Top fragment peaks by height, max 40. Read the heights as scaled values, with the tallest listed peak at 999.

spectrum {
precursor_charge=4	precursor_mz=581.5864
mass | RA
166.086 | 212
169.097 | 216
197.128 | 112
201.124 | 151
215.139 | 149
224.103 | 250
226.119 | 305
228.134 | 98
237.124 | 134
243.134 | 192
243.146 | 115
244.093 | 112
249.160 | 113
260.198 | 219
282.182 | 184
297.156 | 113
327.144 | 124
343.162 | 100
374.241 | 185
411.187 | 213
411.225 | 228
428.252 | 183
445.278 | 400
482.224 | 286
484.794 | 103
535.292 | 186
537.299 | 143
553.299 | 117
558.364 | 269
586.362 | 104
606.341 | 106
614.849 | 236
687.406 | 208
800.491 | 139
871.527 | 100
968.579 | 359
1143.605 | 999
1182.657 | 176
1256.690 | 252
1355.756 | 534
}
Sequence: SEKKISQVQDIVPALELANKL - very strong, 99%
Monoisotopic mass: 2322.3159 Da | Mass error: +0.3 ppm | Explained intensity: 68% | Backbone bonds with an ion: 11 of 20 | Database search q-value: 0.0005 | Observed mass: 2322.316 Da
Annotated peaks: 260.198 is y2, 374.241 is y3, 445.278 is y4, 558.364 is y5, 687.406 is y6, 800.491 is y7, 871.527 is y8, 968.579 is y9, 484.794 is y9(2+), 586.362 is b5, 1143.605 is b10, 1256.690 is b11, 1355.756 is b12, 428.252 is y4-17, 228.134 is b4-18(2+), 169.097 is internal PA, 197.128 is internal VP, 201.124 is internal IS, 215.139 is internal LE-28, 243.134 is internal LE, 243.146 is internal NK, 244.093 is internal QD, 282.182 is internal PAL, 343.162 is internal VQD, 411.225 is internal PALE

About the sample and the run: Sample origin: Caenorhabditis elegans. Recorded for this sample: strain: syp-4::ha(ie29); gfp::cosa-1(meIs8); genotype: HA-tagged SYP-4, GFP-tagged COSA-1; material: meiotic nuclei from germline; time: young adult (48 hours after L1); medium: peptone-enriched nematode growth medium with E. coli OP50; treatment: bait: anti-HA antibody (SYP-4::HA); extract: anti-HA immunoprecipitation, in-gel digestion. enzyme=chymotrypsin.